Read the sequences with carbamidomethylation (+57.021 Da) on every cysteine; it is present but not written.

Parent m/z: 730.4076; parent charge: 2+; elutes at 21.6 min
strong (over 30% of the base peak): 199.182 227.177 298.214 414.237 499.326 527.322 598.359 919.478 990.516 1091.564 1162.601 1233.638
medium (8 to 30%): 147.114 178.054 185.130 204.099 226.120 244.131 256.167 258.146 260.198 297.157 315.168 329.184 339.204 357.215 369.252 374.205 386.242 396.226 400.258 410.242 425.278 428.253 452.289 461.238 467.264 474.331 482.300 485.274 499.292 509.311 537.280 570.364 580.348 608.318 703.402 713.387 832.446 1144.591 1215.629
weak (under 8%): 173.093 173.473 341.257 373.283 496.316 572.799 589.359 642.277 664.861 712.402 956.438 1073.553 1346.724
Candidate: ILAATASENDTIIK
Conf.: 0.90
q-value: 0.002; Protein: CBS domain-containing protein (KsCSTR_14440, Q1Q1B0); Position in protein: 97-110; Organism: Kuenenia stuttgartiensis; Neutral mass: 1458.801 Da; Peptide ends: one end was not made by the enzyme
Annotation:
y1	147.11
y2	260.20
y3	373.28
y4	474.33
y5	589.36
y6	703.40
y7	832.45
y8	919.48
y9	990.52
y10	1091.56
y11	1162.60
y12	1233.64
y13	1346.72
b2	227.18
b3	298.21
b4	369.25
y10-H2O	1073.55
y10-H2O++	537.28
y11-H2O	1144.59
y11-H2O++	572.80
y12-H2O	1215.63
y12-H2O++	608.32
y13-H2O++	664.86
b5-H2O	452.29
a2	199.18
a4	341.26
AT internal	173.09
LA internal	185.13
AAT-H2O internal	226.12
AAT internal	244.13
LAA internal	256.17
AATA internal	315.17
LAAT internal	357.22

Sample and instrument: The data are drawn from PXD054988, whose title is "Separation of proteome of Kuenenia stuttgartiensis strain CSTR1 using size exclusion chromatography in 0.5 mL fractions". The biological source of the sample is Candidatus Kuenenia stuttgartensis. Recorded for this sample: run type: fraction series; strain: CSTR1; material: cell extract; extract: size exclusion fraction F3 (0.5 mL); fraction: F3. Proteins were digested with trypsin. For these measurements the instrument was Orbitrap Fusion and fragmentation was done by HCD.